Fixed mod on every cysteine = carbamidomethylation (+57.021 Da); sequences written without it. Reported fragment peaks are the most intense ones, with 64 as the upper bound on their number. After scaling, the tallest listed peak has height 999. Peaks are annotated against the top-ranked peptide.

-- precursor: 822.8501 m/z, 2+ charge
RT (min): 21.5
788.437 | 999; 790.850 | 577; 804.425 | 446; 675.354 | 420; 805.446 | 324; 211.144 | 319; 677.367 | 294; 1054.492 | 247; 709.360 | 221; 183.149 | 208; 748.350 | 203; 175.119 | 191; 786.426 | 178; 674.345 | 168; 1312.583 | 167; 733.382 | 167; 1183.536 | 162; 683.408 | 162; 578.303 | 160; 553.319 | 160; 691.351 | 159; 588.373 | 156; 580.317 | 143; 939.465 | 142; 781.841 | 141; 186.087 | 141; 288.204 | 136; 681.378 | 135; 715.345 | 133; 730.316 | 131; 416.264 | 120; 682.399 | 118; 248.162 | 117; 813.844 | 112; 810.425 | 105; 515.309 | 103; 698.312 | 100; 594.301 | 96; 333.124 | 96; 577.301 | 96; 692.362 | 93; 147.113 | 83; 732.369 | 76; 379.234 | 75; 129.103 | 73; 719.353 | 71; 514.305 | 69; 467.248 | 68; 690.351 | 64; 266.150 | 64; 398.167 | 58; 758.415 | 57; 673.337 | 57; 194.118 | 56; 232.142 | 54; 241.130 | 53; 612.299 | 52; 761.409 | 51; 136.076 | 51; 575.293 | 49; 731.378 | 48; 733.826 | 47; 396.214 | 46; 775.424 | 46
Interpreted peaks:
y1: 175.119
b3: 186.087
y2: 288.204
b4: 333.124
b5-CH4SO: 398.167
y3: 416.264
y4: 553.319
y5: 681.378
y11-CH4SO 2+: 698.312
y11 2+: 730.316
parent-CH4SO 2+: 790.850
y6: 810.425
parent-H2O 2+: 813.844
y7: 939.465
y8: 1054.492
y9: 1183.536
y10: 1312.583
Proposed peptide: GGAM(+15.99)EEDEEQHQLR - 99%
Formula: C64H101N21O28S
Monoisotopic mass: 1643.6846 Da
Precursor mass error: +0.7 ppm
Matched intensity: 29%
Bonds covered: 11 of 13
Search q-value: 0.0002

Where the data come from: Sample species: Marchantia polymorpha. Recorded for this sample: run type: fraction series; material: thallus with rhizoids; pooled conditions: Tak-1, Tak-2, Mpfer-1, Mpmri-1; extract: strong cation exchange fractionation; fraction: SCX fraction 6. Cleavage enzyme: trypsin. For these measurements the instrument was Q Exactive Plus and fragmentation was done by HCD.